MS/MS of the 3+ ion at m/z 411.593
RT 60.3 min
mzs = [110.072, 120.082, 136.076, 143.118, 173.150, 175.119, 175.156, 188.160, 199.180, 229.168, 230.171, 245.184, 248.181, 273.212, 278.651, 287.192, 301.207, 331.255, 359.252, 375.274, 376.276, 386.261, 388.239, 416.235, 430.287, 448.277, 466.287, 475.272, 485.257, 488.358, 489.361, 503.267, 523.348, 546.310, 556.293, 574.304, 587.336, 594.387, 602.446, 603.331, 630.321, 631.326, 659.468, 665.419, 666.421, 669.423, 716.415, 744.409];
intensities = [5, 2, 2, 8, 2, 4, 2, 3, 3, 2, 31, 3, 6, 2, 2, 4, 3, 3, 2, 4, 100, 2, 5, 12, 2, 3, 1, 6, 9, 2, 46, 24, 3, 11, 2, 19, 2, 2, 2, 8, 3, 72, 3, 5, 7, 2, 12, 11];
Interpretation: (+229.16)-GESAGLIK(+229.16) [high, 99%]
PTMs: a TMT 6/10/11-plex tag on the N-terminus and a TMT 6/10/11-plex tag on K8 | Calculated monoisotopic mass: 1231.7542 Da | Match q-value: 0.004 | Order not shown by the fragments: none
Ions assigned:
m/z 230.17: whole tag
m/z 245.18: y2(2+)
m/z 287.19: b1
m/z 359.25: y1-17
m/z 376.28: y1
m/z 388.24: a2
m/z 416.24: b2
m/z 475.27: a3
m/z 485.26: b3-18
m/z 489.36: y2
m/z 503.27: b3
m/z 546.31: a4
m/z 556.29: b4-18
m/z 574.30: b4
m/z 602.45: y3
m/z 603.33: a5
m/z 631.33: b5
m/z 659.47: y4
m/z 716.42: a6
m/z 744.41: b6

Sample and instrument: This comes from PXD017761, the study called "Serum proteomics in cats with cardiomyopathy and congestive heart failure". Species sampled: Felis catus. Proteolytic enzyme: trypsin. Spectra were acquired on Q Exactive.